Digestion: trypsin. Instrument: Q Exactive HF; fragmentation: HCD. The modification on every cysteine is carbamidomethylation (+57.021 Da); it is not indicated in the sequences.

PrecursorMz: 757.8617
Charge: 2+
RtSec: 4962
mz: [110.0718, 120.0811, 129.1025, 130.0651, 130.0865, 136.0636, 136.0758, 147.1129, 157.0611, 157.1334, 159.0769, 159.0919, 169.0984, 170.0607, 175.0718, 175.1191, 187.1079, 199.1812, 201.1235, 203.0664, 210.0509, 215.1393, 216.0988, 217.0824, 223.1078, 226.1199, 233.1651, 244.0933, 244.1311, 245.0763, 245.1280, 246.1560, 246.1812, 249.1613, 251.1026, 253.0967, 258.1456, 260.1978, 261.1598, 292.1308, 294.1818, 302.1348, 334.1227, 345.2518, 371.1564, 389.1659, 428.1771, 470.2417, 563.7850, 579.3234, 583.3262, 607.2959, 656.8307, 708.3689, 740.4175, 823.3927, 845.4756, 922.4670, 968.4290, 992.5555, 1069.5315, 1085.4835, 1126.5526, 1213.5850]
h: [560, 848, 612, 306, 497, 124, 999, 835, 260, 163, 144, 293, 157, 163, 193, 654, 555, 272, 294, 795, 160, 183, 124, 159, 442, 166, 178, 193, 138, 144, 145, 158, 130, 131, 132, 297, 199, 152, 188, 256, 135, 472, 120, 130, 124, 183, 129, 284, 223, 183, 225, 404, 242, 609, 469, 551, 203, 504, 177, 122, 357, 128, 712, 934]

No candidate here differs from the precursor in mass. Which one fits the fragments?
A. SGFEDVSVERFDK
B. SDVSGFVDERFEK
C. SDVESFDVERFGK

Candidate B. Tally of matched b and y ions: 2 for A, 14 for B and 6 for C.

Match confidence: secure
Labelled peaks:
147.1129 y1
579.3234 y4
708.3689 y5
823.3927 y6
922.4670 y7
1069.5315 y8
1126.5526 y9
563.7850 y9++
1213.5850 y10
607.2959 y10++
656.8307 y11++
203.0664 b2
302.1348 b3
389.1659 b4
129.1025 y1-H2O
130.0865 y1-NH3
258.1456 y2-H2O
371.1564 b4-H2O
428.1771 b5-H2O
175.0718 a2
169.0984 int VS-H2O
187.1079 int VS
217.0824 int DE-CO
226.1199 int VSG-H2O
244.1311 int VSG
245.0763 int DE
292.1308 int SGF
120.0811 imm F